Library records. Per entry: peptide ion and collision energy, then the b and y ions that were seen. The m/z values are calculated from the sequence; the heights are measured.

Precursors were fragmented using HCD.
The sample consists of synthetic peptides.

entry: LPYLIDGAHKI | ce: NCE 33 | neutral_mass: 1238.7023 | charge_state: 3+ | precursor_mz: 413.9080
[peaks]
- 132.102 (16) <y1>
- 199.132 (5) <y3++>
- 211.144 (28) <b2>
- 234.650 (9) <y4++>
- 260.197 (49) <y2>
- 263.161 (24) <y5++>
- 320.674 (4) <y6++>
- 374.207 (100) <b3>
- 377.216 (10) <y7++>
- 397.256 (58) <y3>
- 433.758 (8) <y8++>
- 468.293 (8) <y4>
- 487.292 (34) <b4>
- 525.314 (54) <y5>
- 600.376 (4) <b5>
- 640.341 (85) <y6>
- 753.425 (74) <y7>
- 866.509 (49) <y8>
- 1029.573 (20) <y9>

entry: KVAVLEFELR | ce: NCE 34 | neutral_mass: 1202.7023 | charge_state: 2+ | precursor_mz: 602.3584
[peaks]
- 175.119 (23) <y1>
- 228.171 (19) <b2>
- 288.203 (38) <y2>
- 299.208 (12) <b3>
- 398.276 (9) <b4>
- 403.724 (1) <y6++>
- 417.246 (4) <y3>
- 453.258 (1) <y7++>
- 511.360 (3) <b5>
- 538.311 (1) <y9++>
- 564.314 (19) <y4>
- 640.403 (1) <b6>
- 693.357 (24) <y5>
- 787.471 (1) <b7>
- 806.441 (46) <y6>
- 905.509 (25) <y7>
- 916.514 (2) <b8>
- 976.546 (100) <y8>
- 1029.598 (1) <b9>
- 1075.615 (31) <y9>

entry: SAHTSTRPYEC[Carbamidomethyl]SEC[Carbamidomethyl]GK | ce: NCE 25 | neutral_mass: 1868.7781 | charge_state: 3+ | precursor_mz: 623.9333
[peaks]
- 159.076 (4) <b2>
- 296.135 (29) <b3>
- 397.183 (12) <b4>
- 565.765 (6) <b10++>
- 693.792 (6) <y11++>
- 737.308 (37) <y12++>
- 753.818 (5) <b13++>
- 787.832 (100) <y13++>
- 833.833 (6) <b14++>
- 856.362 (14) <y14++>

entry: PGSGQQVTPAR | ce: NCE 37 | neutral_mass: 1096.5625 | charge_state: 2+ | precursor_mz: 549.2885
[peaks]
- 155.081 (57) <b2>
- 175.119 (38) <y1>
- 242.114 (29) <b3>
- 246.156 (5) <y2>
- 272.166 (2) <y5++>
- 299.135 (14) <b4>
- 343.209 (61) <y3>
- 400.225 (13) <y7++>
- 427.194 (16) <b5>
- 444.257 (59) <y4>
- 543.325 (56) <y5>
- 555.252 (12) <b6>
- 671.383 (66) <y6>
- 755.368 (6) <b8>
- 799.442 (20) <y7>
- 856.464 (37) <y8>
- 943.496 (52) <y9>
- 1000.517 (100) <y10>

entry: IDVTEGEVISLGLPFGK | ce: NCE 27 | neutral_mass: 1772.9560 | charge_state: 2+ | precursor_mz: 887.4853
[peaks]
- 147.113 (7) <y1>
- 204.134 (9) <y2>
- 229.118 (14) <b2>
- 328.187 (12) <b3>
- 429.234 (12) <b4>
- 448.255 (100) <y4>
- 558.277 (5) <b5>
- 561.340 (12) <y5>
- 618.361 (34) <y6>
- 731.445 (15) <y7>
- 744.341 (17) <b7>
- 818.477 (55) <y8>
- 843.409 (19) <b8>
- 931.561 (51) <y9>
- 956.494 (12) <b9>
- 1030.630 (34) <y10>
- 1216.694 (44) <y12>
- 1345.736 (21) <y13>
- 1446.784 (21) <y14>

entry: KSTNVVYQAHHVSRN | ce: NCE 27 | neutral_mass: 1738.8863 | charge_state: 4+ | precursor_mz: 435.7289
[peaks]
- 216.134 (1) <b2>
- 238.135 (1) <y4++>
- 265.650 (1) <b5++>
- 274.144 (1) <y7+++>
- 289.162 (1) <y2>
- 306.664 (1) <y5++>
- 317.182 (1) <b3>
- 371.185 (5) <y9+++>
- 375.194 (4) <y6++>
- 376.194 (3) <y3>
- 404.207 (2) <y10+++>
- 410.712 (8) <y7++>
- 431.225 (12) <b4>
- 437.230 (1) <y11+++>
- 474.742 (9) <y8++>
- 475.244 (6) <y12+++>
- 530.293 (40) <b5>
- 556.273 (100) <y9++>
- 605.807 (21) <y10++>
- 612.321 (7) <y5>
- 629.362 (5) <b6>
- 655.342 (1) <y11++>
- 749.380 (3) <y6>
- 792.425 (1) <b7>
- 820.417 (3) <y7>

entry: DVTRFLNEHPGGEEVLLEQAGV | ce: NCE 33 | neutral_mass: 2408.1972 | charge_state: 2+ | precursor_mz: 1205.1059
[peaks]
- 118.086 (1) <y1>
- 175.108 (4) <y2>
- 246.145 (2) <y3>
- 374.203 (3) <y4>
- 472.251 (7) <b4>
- 616.330 (3) <y6>
- 619.320 (5) <b5>
- 726.847 (12) <b13++>
- 732.404 (8) <b6>
- 782.386 (5) <y15++>
- 791.368 (84) <b14++>
- 840.902 (100) <b15++>
- 846.447 (8) <b7>
- 897.444 (88) <b16++>
- 953.987 (30) <b17++>
- 975.489 (26) <b8>
- 1018.508 (37) <b18++>
- 1082.537 (24) <b19++>
- 1112.548 (76) <b9>
- 1118.056 (9) <b20++>
- 1146.566 (4) <b21++>
- 1297.663 (5) <y13>